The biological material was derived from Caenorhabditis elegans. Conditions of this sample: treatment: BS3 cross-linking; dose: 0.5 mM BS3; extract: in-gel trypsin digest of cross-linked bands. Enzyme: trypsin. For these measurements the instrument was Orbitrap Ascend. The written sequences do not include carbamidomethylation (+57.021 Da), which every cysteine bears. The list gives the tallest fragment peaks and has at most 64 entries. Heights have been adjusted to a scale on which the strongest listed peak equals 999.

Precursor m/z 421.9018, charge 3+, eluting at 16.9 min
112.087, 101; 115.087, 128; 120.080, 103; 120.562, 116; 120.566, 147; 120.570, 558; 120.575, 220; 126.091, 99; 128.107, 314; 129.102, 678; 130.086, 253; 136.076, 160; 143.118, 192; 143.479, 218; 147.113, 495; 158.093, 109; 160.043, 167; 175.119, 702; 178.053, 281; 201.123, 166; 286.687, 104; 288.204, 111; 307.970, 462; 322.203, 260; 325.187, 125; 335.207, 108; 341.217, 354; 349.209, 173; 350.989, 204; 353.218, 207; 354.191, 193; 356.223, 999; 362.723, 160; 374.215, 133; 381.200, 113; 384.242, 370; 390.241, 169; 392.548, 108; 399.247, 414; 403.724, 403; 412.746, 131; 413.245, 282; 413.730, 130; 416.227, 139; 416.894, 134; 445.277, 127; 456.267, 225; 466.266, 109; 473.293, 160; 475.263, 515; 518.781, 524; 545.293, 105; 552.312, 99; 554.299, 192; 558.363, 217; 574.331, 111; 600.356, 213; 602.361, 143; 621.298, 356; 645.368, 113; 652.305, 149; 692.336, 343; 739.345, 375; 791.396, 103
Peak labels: y1 +R (175.12); y4 +AAR (473.29); y5 2+ +V (286.69); y6 2+ +A (322.20); y9 2+ +YTE (518.78); b5 (621.30); b6 +A (692.34); b10 2+ (545.29); y1-NH3 (158.09); y4-NH3 (456.27); prec-NH3 3+ (416.23); Imm-R-NH3 (112.09); Imm-Y (136.08)
Peptide call: ARYTEAVAARR (almost certain, 98%)
Molecular formula: C53H90N20O16 | Calculated mass: 1262.6844 Da | Error: -0.6 ppm | Cleavages seen: 5 of 10 | Protein match: Chromosome condensation protein dpy-27 (dpy-27, P48996) | Position in protein: 1001-1011 | Taxon: Caenorhabditis elegans